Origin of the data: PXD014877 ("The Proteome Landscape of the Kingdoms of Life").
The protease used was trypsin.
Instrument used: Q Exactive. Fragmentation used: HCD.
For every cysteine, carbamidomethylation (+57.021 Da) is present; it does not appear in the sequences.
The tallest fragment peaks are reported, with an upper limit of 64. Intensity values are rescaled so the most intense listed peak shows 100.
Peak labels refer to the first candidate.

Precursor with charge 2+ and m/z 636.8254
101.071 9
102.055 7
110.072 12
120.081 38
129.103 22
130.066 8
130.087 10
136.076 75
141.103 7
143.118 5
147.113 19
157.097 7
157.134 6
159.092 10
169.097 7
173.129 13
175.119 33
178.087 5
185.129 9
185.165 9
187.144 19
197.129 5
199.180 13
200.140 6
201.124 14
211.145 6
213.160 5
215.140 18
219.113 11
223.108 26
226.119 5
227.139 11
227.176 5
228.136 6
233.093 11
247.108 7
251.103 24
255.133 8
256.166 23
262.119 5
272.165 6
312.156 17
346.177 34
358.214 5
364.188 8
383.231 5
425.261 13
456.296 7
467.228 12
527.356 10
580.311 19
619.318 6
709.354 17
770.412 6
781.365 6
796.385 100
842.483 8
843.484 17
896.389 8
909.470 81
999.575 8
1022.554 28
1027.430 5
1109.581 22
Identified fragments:
102.055,imm. E
136.076,imm. Y
173.129,internal SI-28
175.119,y1
199.180,internal IL-28
201.124,internal SI
223.108,a2
227.176,internal IL
233.093,b2-18
251.103,b2
346.177,b3-18
364.188,b3
467.228,y3
580.311,y4
709.354,y5
796.385,y6
909.470,y7
1022.554,y8
1109.581,y9
Best hit: YSILSELYER, 99%
Formula: C58H89N13O19; Theoretical neutral mass: 1271.6398 Da; Mass error: -2.8 ppm; Bonds covered: 8 of 9; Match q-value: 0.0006; Source protein: Trafficking protein particle complex subunit 9 (TRAPPC9, A0A8V0XVF4); Location: 395-404; Taxon: Gallus gallus; Residues whose order the peaks leave open: Y8-E9